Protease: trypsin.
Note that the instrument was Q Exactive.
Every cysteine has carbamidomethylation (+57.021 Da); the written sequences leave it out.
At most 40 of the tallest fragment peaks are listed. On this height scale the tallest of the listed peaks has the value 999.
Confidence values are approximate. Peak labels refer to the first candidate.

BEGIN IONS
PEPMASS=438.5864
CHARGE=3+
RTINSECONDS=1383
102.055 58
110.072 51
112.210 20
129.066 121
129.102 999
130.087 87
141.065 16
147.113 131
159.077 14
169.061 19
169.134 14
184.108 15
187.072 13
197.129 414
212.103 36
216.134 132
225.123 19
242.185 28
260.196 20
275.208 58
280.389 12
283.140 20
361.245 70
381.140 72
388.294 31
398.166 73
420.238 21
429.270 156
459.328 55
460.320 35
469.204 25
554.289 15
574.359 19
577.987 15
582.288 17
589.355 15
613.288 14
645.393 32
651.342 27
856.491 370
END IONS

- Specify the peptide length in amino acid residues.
  12 residues.

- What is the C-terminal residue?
  Lysine (K).

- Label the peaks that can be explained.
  {"147.113": "y1 +K", "275.208": "y2 +K", "388.294": "y3 +L", "459.328": "y4 +A", "574.359": "y5 +D", "645.393": "y6 +A", "856.491": "y8 +PN", "129.102": "y1-H2O", "130.087": "y1-NH3", "420.238": "y8-NH3++", "225.123": "b2-H2O", "651.342": "b6-H2O", "102.055": "a1", "283.140": "int. PNA", "398.166": "int. PNAD", "469.204": "int. PNADA", "582.288": "int. PNADAL"}

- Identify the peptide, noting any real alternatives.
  {"EISKPNADALKK": "near certain, 99%"}

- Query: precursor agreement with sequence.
  Referenced to the computed m/z of 438.5856, the error is +1.8 ppm.

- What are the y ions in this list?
  y1, y2, y3, y4, y5, y6 and y8.

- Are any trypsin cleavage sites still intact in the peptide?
  Cleavage did not occur after K11; the total is 1.

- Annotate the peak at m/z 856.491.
  m/z: 856.491 | Ion: y8 | Description: the last 8 residues (PNADALKK), charge 1+